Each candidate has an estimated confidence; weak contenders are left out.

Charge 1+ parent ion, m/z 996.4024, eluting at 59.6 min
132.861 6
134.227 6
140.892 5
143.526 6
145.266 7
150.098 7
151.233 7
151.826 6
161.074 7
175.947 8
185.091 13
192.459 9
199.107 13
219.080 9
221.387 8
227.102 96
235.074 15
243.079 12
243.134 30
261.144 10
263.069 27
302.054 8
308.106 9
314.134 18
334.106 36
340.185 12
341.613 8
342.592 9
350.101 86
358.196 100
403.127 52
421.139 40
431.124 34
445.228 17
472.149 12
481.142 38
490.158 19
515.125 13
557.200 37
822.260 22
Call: MSM(ox)DASPEL
Reliability: medium, 70%
Lower-ranked matches: M(ox)SMDASPEL, very low, 30%
Too few site-determining ions to place the modification firmly.
Taxon: Homo sapiens | Precursor neutral mass: 995.395 Da
Fragment ions (best match):
132.861 6 unassigned
134.227 6 unassigned
140.892 5 unassigned
143.526 6 unassigned
145.266 7 unassigned
150.098 7 unassigned
151.233 7 unassigned
151.826 6 unassigned
161.074 7 unassigned
175.947 8 unassigned
185.091 13 unassigned
192.459 9 unassigned
199.107 13 unassigned
219.080 9 b2
221.387 8 unassigned
227.102 96 unassigned
235.074 15 unassigned
243.079 12 unassigned
243.134 30 y2-H2O
261.144 10 y2
263.069 27 unassigned
302.054 8 unassigned
308.106 9 unassigned
314.134 18 unassigned
334.106 36 unassigned
340.185 12 y3-H2O
341.613 8 unassigned
342.592 9 unassigned
350.101 86 unassigned
358.196 100 y3
403.127 52 unassigned
421.139 40 unassigned
431.124 34 unassigned
445.228 17 y4
472.149 12 unassigned
481.142 38 b4
490.158 19 unassigned
515.125 13 unassigned
557.200 37 unassigned
822.260 22 unassigned

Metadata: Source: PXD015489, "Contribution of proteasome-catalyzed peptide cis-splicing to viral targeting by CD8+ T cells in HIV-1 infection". Source species: Homo sapiens. Sample details: strain: CD4.221 HLA-C*03:03 transfectant; material: B cell line cells; treatment: HIV-1 NL4-3 infection; extract: HLA class I-bound peptides (W6/32 immunoprecipitation). Data were acquired on peptides that had not been treated with a protease. Data were collected on Orbitrap Fusion Lumos.